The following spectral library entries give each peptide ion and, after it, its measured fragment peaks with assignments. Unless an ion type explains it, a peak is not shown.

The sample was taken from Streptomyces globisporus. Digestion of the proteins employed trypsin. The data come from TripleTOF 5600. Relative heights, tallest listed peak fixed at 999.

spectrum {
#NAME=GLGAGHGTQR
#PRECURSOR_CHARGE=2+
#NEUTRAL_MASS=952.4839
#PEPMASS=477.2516
143.120:367 a2
228.135:262 b3
392.193:500 y8 2+
461.247:298 y4
598.309:222 y5
655.322:999 y6
726.362:192 y7
783.378:242 y8
}
P(correct): 0.99

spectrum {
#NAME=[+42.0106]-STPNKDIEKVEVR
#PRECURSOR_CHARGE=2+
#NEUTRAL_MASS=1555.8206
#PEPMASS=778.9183
274.187:659 y2
403.232:363 y3
630.402:453 y5
663.873:702 y11 2+
759.437:328 y6
872.520:450 y7
987.546:999 y8
1115.635:495 y9
1212.665:393 y10-NH3
1229.689:395 y10
1326.750:723 y11
}
P(correct): 0.99

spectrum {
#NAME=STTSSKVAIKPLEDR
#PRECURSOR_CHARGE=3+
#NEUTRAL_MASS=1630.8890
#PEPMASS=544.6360
86.096:262 imm L/I
161.092:275 a2
189.086:274 b2
272.133:116 y2-H2O
290.137:145 b3
290.149:155 y2
315.163:269 y5 2+
481.943:97 y13 3+
532.280:105 y4
629.331:999 y5
671.892:208 b13 2+
722.409:323 y13 2+
757.408:213 y6
941.545:148 y8
1040.602:143 y9
}
P(correct): 0.99